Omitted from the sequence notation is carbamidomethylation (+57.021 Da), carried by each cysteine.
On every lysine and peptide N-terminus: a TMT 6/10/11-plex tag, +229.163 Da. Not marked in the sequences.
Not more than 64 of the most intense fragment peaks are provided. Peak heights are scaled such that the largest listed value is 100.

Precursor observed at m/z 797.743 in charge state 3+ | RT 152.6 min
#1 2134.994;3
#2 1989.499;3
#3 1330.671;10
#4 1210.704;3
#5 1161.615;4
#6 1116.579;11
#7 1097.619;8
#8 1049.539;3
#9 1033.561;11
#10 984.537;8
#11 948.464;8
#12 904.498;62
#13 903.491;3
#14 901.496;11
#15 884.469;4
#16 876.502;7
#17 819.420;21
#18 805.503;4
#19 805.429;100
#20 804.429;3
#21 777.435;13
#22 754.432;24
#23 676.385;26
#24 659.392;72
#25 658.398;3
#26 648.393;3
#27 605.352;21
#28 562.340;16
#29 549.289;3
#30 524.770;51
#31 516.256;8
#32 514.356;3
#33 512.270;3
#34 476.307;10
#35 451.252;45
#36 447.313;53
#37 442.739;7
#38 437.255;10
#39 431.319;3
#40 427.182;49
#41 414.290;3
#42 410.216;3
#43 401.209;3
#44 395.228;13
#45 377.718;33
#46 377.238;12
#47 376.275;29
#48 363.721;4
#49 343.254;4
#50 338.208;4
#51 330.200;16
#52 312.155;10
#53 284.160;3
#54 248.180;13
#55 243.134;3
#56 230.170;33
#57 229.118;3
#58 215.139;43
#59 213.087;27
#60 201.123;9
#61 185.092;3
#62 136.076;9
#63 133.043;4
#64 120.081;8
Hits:
1. FVEAEVPDVDLECPDAK (very high)
Modified residues: only the fixed ones
Formula: C100[13C]8H169N21[15N]2O35S
Monoisotopic mass: 2390.2081 Da
Share of listed intensity explained: 69%
Backbone bonds with an ion: 14 of 16
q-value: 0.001
Protein match: Neuroblast differentiation-associated protein AHNAK (AHNAK, Q09666)
Protein's organism: Homo sapiens
Observed mass: 2390.207 Da
Order not shown by the fragments: P7-D8, V9-D10
What each peak is:
* 120.081 = F immonium
* 133.043 = C(cam) immonium
* 185.092 = internal-PD-CO
* 201.123 = internal-VE-CO
* 213.087 = internal-PD
* 215.139 = internal-LE-CO
* 229.118 = internal-VE
* 230.170 = tag ion
* 243.134 = internal-LE
* 312.155 = internal-VPD
* 330.200 = y4 2+
* 376.275 = y1
* 377.238 = b1
* 401.209 = y5-H2O 2+
* 410.216 = y5 2+
* 427.182 = internal-PDVD
* 447.313 = y2
* 476.307 = b2
* 562.340 = y3
* 605.352 = b3
* 648.393 = a4
* 659.392 = y4
* 676.385 = b4
* 777.435 = a5
* 805.429 = b5
* 819.420 = y5
* 876.502 = a6
* 904.498 = b6
* 948.464 = y6
* 1116.579 = b8
* 1330.671 = b10

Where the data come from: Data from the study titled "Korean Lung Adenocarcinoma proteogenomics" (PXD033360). The origin of the sample is Homo sapiens. The sample: material: lung tissue; clinical group: never-smoker lung adenocarcinoma without EGFR or ALK alteration; extract: tryptic peptides, high-pH reversed-phase fraction, global proteome; fraction: 12. Protease: trypsin. Spectra from Q Exactive, fragmentation method HCD.